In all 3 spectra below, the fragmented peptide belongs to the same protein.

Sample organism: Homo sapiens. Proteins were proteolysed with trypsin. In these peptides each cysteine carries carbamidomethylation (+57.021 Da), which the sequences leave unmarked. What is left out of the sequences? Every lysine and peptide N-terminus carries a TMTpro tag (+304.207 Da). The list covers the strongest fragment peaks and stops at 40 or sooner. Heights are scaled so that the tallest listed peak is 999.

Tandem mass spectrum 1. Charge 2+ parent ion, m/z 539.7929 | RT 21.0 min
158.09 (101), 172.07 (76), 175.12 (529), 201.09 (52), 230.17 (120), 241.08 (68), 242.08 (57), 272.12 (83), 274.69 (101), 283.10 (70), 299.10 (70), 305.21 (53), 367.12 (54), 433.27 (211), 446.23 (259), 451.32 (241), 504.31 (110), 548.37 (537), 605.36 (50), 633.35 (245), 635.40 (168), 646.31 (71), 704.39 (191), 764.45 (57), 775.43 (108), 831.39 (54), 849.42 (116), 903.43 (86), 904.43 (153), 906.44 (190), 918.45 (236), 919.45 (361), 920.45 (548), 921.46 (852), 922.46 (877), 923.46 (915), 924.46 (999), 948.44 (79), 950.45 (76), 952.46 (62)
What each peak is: 158.09 y1-17; 175.12 y1; 272.12 AEA internal; 305.21 tag ion; 433.27 b1; 446.23 y4; 504.31 b2; 605.36 a3; 633.35 b3; 646.31 y6; 704.39 b4; 775.43 b5
Putative IDs:
- QAEAAER | 0.99

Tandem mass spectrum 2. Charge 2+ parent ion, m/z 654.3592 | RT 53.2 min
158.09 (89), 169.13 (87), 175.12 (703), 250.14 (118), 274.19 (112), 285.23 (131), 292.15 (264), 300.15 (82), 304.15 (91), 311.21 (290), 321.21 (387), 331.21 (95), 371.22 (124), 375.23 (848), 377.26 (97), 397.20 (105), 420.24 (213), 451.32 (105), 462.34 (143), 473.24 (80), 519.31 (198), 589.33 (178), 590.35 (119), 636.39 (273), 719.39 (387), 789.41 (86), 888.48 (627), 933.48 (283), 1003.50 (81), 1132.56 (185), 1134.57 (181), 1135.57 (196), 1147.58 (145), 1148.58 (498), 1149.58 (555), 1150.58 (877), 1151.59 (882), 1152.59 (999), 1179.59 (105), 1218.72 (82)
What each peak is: 158.09 y1-17; 175.12 y1; 274.19 y2; 300.15 VAE internal; 375.23 y3; 420.24 b1; 473.24 y4-17; 519.31 b2; 589.33 y5; 590.35 b3; 719.39 b4; 789.41 y7; 888.48 y8; 933.48 b6
Putative IDs:
- DVAEVDTVR | 0.99

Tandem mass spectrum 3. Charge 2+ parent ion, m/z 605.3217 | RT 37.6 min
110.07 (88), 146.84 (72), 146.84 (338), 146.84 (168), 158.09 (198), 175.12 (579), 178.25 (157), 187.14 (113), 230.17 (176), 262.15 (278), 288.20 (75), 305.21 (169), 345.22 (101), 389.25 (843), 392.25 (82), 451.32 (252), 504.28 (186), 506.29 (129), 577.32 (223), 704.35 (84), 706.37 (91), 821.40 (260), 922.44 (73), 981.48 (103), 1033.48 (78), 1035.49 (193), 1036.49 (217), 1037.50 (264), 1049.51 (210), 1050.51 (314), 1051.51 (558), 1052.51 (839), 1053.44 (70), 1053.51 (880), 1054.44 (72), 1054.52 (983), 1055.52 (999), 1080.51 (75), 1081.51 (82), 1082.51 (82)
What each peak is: 158.09 y1-17; 175.12 y1; 288.20 y2; 305.21 tag ion; 389.25 y3; 392.25 b1; 504.28 y4; 506.29 b2; 577.32 b3; 704.35 y6; 706.37 b4; 821.40 b5; 922.44 b6
Putative IDs:
- SNAEDTLR | 0.99

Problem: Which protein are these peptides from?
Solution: Plectin (PLEC, Q15149).